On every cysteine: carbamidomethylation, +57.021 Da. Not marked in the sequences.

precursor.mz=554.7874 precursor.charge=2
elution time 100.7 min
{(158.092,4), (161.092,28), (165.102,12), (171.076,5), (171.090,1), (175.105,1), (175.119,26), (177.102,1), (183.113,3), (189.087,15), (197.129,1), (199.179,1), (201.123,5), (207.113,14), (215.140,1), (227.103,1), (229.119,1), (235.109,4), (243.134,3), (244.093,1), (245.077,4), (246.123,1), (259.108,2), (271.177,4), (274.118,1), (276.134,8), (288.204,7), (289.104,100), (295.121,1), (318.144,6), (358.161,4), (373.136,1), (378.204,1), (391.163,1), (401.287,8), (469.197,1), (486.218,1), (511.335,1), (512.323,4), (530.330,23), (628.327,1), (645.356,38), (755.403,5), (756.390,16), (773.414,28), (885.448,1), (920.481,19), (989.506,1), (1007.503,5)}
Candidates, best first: {"TSFQDELIR": "high, 99%"}
Modified residues: none
Chemical formula: C48H77N13O17
Monoisotopic mass: 1107.5560 Da
Mass error: +3.8 ppm
Bond coverage: 7 of 8
Protein match: Microtubule-associated protein 9 (Map9, Q3TRR0)
Residues: 22-30
Neutral mass: 1107.560 Da
Residues the ladder does not order: T1-S2
Assignments:
645.356	y5
161.092	a2
773.414	y6
175.119	y1
530.330	y4
920.481	y7
756.390	y6-NH3
189.087	b2
207.113	internal SF-CO
401.287	y3
276.134	internal FQ
288.204	y2
318.144	b3-H2O
171.076	b2-H2O
755.403	y6-H2O
512.323	y4-H2O
245.077	internal DE
235.109	internal SF
158.092	y1-NH3
358.161	internal DEL
271.177	y2-NH3
243.134	internal EL
244.093	internal QD
373.136	internal QDE
486.218	internal QDEL
215.140	internal EL-CO
628.327	y5-NH3
989.506	y8-H2O
391.163	internal FQD
378.204	y6-H2O++

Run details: The sample was obtained from Mus musculus. The digest was prepared with trypsin. Instrument: Q Exactive, HCD.